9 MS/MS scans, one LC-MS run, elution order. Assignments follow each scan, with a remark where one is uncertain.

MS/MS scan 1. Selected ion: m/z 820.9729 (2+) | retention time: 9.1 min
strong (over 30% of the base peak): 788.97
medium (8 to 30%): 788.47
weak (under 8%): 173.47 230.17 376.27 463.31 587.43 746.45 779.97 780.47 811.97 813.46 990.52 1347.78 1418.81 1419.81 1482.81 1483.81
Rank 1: [TMT6plex]-K[TMT6plex]GGMAQM[Oxidation]SK[TMT6plex] [0.50]; [TMT6plex]-K[TMT6plex]GGM[Oxidation]AQMSK[TMT6plex] [0.40]
Localization is not certain.
Protein match: Glucanase (CTHT_0031000, G0S477) | Species: Chaetomium thermophilum
Fragment matches (first sequence): 230.17 is cleaved tag | 376.27 is y1 | 463.31 is y2 | 587.43 is b1 | 788.97 is p-CH4SO++ | 811.97 is p-H2O++ | 990.52 is y8-CH4SO

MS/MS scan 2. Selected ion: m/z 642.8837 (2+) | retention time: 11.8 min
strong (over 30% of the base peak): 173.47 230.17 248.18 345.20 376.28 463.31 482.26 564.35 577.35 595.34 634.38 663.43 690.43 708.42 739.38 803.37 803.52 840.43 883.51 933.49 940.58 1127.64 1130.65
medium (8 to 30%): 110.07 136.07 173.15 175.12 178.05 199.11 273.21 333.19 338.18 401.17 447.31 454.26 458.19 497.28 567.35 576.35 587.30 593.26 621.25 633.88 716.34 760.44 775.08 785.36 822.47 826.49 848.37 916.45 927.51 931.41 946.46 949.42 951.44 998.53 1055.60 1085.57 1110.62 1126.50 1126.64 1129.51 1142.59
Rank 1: [TMT6plex]-DHILNSK[TMT6plex] [0.99]
Formula: C51[13C]8H99N13[15N]2O16 | Mass error: -5.8 ppm | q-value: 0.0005 | Protein match: Uncharacterized protein (CTHT_0062650, G0SE67) | Species: Chaetomium thermophilum
Fragment matches: 110.07 is immonium H | 230.17 is cleaved tag | 345.20 is b1 | 376.28 is y1 | 454.26 is a2 | 463.31 is y2 | 482.26 is b2 | 567.35 is a3 | 577.35 is y3 | 595.34 is b3 | 633.88 is p-H2O++ | 634.38 is p-NH3++ | 690.43 is y4 | 708.42 is b4 | 803.52 is y5 | 822.47 is b5 | 940.58 is y6

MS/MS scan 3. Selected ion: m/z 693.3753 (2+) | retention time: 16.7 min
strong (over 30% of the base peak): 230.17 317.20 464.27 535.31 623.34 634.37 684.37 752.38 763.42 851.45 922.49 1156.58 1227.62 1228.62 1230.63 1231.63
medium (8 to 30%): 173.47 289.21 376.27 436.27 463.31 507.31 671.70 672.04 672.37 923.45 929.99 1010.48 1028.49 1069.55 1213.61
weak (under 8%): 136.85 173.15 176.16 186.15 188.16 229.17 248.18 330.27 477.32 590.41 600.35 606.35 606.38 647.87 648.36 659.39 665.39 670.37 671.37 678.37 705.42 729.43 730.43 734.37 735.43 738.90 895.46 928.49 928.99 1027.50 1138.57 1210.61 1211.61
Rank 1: [TMT6plex]-SFAVEC[Carbamidomethyl]SK[TMT6plex] [0.99]
Formula: C55[13C]8H102N12[15N]2O18S | Mass error: -4.7 ppm | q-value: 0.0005 | Protein match: Protein transport protein SEC24 (CTHT_0048450, G0SB06) | Species: Chaetomium thermophilum
Fragment matches: 230.17 is cleaved tag | 289.21 is a1 | 317.20 is b1 | 376.27 is y1 | 436.27 is a2 | 463.31 is y2 | 464.27 is b2 | 507.31 is a3 | 535.31 is b3 | 606.38 is a4 | 623.34 is y3 | 634.37 is b4 | 684.37 is p-H2O++ | 734.37 is y4-H2O | 735.43 is a5 | 752.38 is y4 | 763.42 is b5 | 851.45 is y5 | 895.46 is a6 | 922.49 is y6 | 923.45 is b6 | 1010.48 is b7 | 1069.55 is y7

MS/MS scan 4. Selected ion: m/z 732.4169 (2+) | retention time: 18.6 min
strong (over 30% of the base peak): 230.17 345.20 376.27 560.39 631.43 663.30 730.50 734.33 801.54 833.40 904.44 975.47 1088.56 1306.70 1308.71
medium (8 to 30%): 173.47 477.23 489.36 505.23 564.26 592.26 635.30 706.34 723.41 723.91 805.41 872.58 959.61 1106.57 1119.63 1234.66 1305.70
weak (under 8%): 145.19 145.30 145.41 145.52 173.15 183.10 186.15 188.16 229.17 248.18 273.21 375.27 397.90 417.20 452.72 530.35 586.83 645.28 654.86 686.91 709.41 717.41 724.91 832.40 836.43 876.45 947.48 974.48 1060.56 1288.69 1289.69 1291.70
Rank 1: [TMT6plex]-DC[Carbamidomethyl]SAAVAALK[TMT6plex] [0.99]
Formula: C57[13C]8H112N14[15N]2O19S | Mass error: -1.8 ppm | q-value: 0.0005 | Protein match: Tubulin alpha chain (CTHT_0073290, G0SHT4) | Species: Chaetomium thermophilum
Fragment matches: 230.17 is cleaved tag | 345.20 is b1 | 376.27 is y1 | 477.23 is a2 | 489.36 is y2 | 505.23 is b2 | 560.39 is y3 | 564.26 is a3 | 592.26 is b3 | 631.43 is y4 | 635.30 is a4 | 645.28 is b4-H2O | 663.30 is b4 | 706.34 is a5 | 723.41 is p-H2O++ | 723.91 is p-H2O++ isotope | 730.50 is y5 | 734.33 is b5 | 801.54 is y6 | 805.41 is a6 | 833.40 is b6 | 872.58 is y7 | 876.45 is a7 | 904.44 is b7 | 947.48 is a8 | 959.61 is y8 | 975.47 is b8 | 1060.56 is a9 | 1088.56 is b9 | 1119.63 is y9

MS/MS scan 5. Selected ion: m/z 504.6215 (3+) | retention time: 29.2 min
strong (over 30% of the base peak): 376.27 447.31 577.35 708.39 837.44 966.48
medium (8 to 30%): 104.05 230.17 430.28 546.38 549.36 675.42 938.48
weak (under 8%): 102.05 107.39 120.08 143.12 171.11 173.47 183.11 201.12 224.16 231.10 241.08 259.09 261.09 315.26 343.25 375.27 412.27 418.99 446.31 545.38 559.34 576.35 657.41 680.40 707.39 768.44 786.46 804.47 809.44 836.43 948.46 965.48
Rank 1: [TMT6plex]-LSFMEEVAK[TMT6plex] [0.99]
Formula: C63[13C]8H116N12[15N]2O19S | Mass error: -2.9 ppm | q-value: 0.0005 | Protein match: 26S proteasome regulatory subunit rpn9-like protein (CTHT_0048730, G0SB34) | Species: Chaetomium thermophilum
Fragment matches: 102.05 is immonium E | 104.05 is immonium M | 120.08 is immonium F | 143.12 is int. VA-CO | 171.11 is int. VA | 224.16 is y2++ | 230.17 is cleaved tag | 231.10 is int. EE-CO | 241.08 is int. EE-H2O | 259.09 is int. EE | 261.09 is int. ME | 315.26 is a1 | 343.25 is b1 | 376.27 is y1 | 412.27 is b2-H2O | 430.28 is b2 | 447.31 is y2 | 546.38 is y3 | 549.36 is a3 | 559.34 is b3-H2O | 577.35 is b3 | 657.41 is y4-H2O | 675.42 is y4 | 680.40 is a4 | 708.39 is b4 | 786.46 is y5-H2O | 804.47 is y5 | 809.44 is a5 | 837.44 is b5 | 938.48 is a6 | 948.46 is b6-H2O | 966.48 is b6

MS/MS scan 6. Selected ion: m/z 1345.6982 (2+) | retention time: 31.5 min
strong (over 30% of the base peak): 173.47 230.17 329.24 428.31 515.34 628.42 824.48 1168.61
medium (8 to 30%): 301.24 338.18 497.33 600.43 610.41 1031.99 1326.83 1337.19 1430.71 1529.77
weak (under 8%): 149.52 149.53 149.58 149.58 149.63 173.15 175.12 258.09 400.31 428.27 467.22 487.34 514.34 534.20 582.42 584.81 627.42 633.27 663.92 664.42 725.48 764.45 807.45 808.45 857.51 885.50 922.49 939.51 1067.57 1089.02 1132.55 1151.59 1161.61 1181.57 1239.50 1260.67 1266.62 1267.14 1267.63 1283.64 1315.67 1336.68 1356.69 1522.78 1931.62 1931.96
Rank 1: [TMT6plex]-VVSLPC[Carbamidomethyl]FEVFDTQDK[TMT6plex]EYR [0.99]
Formula: C116[13C]8H190N26[15N]2O36S | Mass error: -0.3 ppm | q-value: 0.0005 | Protein match: Transketolase (CTHT_0066780, G0SGL7) | Species: Chaetomium thermophilum
Fragment matches: 175.12 is y1 | 230.17 is cleaved tag | 258.09 is int. PC[Carbamidomethyl] | 301.24 is a1 | 329.24 is b1 | 338.18 is y2 | 400.31 is a2 | 428.31 is b2 | 467.22 is y3 | 487.34 is a3 | 497.33 is b3-H2O | 515.34 is b3 | 534.20 is int. PC[Carbamidomethyl]FE | 600.43 is a4 | 610.41 is b4-H2O | 628.42 is b4 | 633.27 is int. PC[Carbamidomethyl]FEV | 725.48 is b5 | 807.45 is y4-NH3 | 824.48 is y4 | 857.51 is a6 | 885.50 is b6 | 922.49 is y5-NH3 | 939.51 is y5 | 1031.99 is y14++ | 1067.57 is y6 | 1151.59 is y7-NH3 | 1161.61 is b8 | 1168.61 is y7 | 1181.57 is y17++ | 1260.67 is b9 | 1266.62 is y8-NH3 | 1283.64 is y8 | 1336.68 is p-H2O++ | 1337.19 is p-NH3++ | 1430.71 is y9 | 1522.78 is b11 | 1529.77 is y10

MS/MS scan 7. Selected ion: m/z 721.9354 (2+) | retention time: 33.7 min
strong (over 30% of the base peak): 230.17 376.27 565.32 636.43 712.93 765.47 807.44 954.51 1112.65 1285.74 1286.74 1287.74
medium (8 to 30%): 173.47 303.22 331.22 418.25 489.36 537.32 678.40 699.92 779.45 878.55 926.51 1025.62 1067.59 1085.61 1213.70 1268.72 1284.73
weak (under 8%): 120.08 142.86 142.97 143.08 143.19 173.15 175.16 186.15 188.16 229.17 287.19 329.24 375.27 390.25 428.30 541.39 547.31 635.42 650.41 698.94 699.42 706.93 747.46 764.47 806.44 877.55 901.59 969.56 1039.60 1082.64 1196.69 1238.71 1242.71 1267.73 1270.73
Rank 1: [TMT6plex]-TSFLEFLK[TMT6plex] [0.99]
Formula: C64[13C]8H113N11[15N]2O17 | Mass error: -1.7 ppm | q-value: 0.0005 | Protein match: Putative GTP binding protein (CTHT_0012160, G0S131) | Species: Chaetomium thermophilum
Fragment matches: 120.08 is immonium F | 230.17 is cleaved tag | 303.22 is a1 | 331.22 is b1 | 376.27 is y1 | 390.25 is a2 | 418.25 is b2 | 489.36 is y2 | 537.32 is a3 | 547.31 is b3-H2O | 565.32 is b3 | 636.43 is y3 | 650.41 is a4 | 678.40 is b4 | 712.93 is p-H2O++ | 747.46 is y4-H2O | 765.47 is y4 | 779.45 is a5 | 807.44 is b5 | 878.55 is y5 | 926.51 is a6 | 954.51 is b6 | 1025.62 is y6 | 1039.60 is a7 | 1067.59 is b7 | 1112.65 is y7

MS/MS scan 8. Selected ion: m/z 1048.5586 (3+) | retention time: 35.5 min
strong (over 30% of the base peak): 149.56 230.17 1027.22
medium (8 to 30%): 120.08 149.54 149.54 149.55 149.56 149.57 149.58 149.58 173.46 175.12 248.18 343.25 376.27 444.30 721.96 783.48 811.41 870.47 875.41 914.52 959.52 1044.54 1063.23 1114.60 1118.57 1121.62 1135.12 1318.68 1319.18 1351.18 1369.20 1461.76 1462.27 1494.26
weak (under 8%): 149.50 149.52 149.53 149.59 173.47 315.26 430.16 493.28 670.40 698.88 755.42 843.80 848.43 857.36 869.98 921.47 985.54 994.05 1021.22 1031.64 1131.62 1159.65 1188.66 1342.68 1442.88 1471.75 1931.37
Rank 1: [TMT6plex]-LTPEIMAEIDEVLNNK[TMT6plex]PPEVM[Oxidation]MR [0.45]; [TMT6plex]-LTPEIMAEIDEVLNNK[TMT6plex]PPEVMM[Oxidation]R [0.40]
Localization is not certain.
Protein match: Putative voltage-gated protein (CTHT_0063760, G0SEH4) | Species: Chaetomium thermophilum
Fragment matches (first sequence): 175.12 is y1 | 230.17 is cleaved tag | 315.26 is a1 | 343.25 is b1 | 444.30 is b2 | 670.40 is b4 | 783.48 is b5 | 811.41 is y7-CH4SO | 875.41 is y7 | 914.52 is b6 | 985.54 is b7 | 1027.22 is p-CH4SO+++ | 1114.60 is b8 | 1135.12 is b16++ | 1471.75 is b11

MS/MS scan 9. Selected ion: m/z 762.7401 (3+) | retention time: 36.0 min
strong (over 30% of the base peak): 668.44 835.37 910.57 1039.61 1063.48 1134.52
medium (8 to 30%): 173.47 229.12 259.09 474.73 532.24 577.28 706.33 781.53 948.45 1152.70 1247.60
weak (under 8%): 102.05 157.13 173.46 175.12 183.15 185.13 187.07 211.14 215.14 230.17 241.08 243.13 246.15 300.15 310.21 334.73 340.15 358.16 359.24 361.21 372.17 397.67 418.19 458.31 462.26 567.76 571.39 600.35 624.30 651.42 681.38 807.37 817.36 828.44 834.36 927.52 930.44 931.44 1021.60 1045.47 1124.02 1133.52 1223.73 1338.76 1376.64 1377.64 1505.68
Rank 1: [TMT6plex]-MTDEEIDALEELPLVIAR [0.99]
Formula: C97[13C]4H169N22[15N]O34S | Mass error: -1.9 ppm | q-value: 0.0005 | Protein match: P-type Na(+) transporter (CTHT_0030720, G0S451) | Species: Chaetomium thermophilum
Fragment matches: 102.05 is immonium E | 157.13 is int. AL-CO | 175.12 is y1 | 183.15 is int. LP-CO | 185.13 is int. AL | 187.07 is int. DA | 211.14 is int. LP | 215.14 is int. EI-CO | 229.12 is int. ID | 230.17 is cleaved tag | 241.08 is int. EE-H2O | 243.13 is int. EI | 246.15 is y2 | 259.09 is int. EE | 300.15 is int. IDA | 310.21 is int. PLV | 334.73 is y6++ | 340.15 is int. EID-H2O | 358.16 is int. EID | 359.24 is y3 | 361.21 is b1 | 372.17 is int. EEI | 458.31 is y4 | 462.26 is b2 | 571.39 is y5 | 577.28 is b3 | 651.42 is y6-NH3 | 668.44 is y6 | 706.33 is b4 | 781.53 is y7 | 807.37 is a5 | 817.36 is b5-H2O | 835.37 is b5 | 910.57 is y8 | 930.44 is b6-H2O | 931.44 is b6-H2O isotope | 948.45 is b6 | 1021.60 is y9-H2O | 1039.61 is y9 | 1045.47 is b7-H2O | 1063.48 is b7 | 1134.52 is b8 | 1152.70 is y10 | 1223.73 is y11 | 1247.60 is b9 | 1338.76 is y12 | 1376.64 is b10 | 1377.64 is b10 isotope | 1505.68 is b11

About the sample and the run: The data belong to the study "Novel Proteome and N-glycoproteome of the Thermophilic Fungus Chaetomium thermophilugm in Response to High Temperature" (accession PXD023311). Sample origin: Thermochaetoides thermophila. Sample conditions: strain: CGMCC 3.17990; material: mycelium; medium: CCM medium; time: 3 days growth; temperature: 30, 50 and 55 °C mixed in one TMT set; fraction: 5. Digest: trypsin. Fragmentation by HCD; spectra measured on Q Exactive Plus.